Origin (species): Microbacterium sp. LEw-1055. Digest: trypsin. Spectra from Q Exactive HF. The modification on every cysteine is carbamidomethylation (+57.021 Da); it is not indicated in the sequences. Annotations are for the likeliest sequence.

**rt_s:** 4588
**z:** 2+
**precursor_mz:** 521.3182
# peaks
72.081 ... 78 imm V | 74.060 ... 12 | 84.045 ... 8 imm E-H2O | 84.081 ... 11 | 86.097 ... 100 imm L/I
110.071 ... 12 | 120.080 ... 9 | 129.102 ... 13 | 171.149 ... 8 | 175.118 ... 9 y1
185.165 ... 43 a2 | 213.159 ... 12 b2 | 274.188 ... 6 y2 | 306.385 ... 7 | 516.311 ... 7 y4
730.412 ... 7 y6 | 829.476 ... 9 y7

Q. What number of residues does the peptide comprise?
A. Length: 9 residues.

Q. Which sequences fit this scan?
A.
1) LVVVDLEVR 99%